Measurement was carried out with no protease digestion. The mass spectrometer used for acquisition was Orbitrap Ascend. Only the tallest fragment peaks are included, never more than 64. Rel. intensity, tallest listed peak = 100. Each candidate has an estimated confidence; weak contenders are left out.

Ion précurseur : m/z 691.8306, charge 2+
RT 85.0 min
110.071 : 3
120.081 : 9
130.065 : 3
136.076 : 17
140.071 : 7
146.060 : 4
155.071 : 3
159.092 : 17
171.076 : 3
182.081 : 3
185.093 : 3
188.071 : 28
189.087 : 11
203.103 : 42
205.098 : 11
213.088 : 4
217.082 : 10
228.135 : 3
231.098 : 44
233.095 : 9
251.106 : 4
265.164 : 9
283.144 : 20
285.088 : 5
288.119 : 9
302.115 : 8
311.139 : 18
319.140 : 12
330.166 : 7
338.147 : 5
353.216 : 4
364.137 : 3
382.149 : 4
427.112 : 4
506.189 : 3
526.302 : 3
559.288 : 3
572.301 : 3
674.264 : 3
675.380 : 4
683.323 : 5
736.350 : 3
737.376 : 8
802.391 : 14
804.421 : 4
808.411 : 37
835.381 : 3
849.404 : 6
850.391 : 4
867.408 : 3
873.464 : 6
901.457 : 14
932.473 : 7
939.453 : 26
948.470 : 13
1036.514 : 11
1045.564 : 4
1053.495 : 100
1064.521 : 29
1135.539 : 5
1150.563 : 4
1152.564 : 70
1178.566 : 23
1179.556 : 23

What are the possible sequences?
TEVNMARVYNW [very high]

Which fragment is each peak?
{"1053.495": "y8", "1152.564": "y9", "231.098": "b2", "203.103": "a2", "808.411": "y6", "1064.521": "b9", "939.453": "y7", "1178.566": "b10", "159.092": "immonium W", "136.076": "immonium Y", "901.457": "b8", "802.391": "b7", "319.140": "y2", "205.098": "y1", "737.376": "y5", "302.115": "y2-17", "330.166": "b3", "873.464": "a8", "1135.539": "y9-17", "683.323": "p-17^2+", "1150.563": "a10", "213.088": "b2-18"}

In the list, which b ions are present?
b2, b3, b7, b8, b9 and b10.

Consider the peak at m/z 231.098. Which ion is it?
For m/z 231.098, the assignment is b2: the first 2 residues (TE), charge 1+.

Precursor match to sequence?
The calculated m/z is 691.8297, so the error is +1.3 ppm.

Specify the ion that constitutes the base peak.
m/z 1053.495: y8, the last 8 residues (NMARVYNW), charge 1+.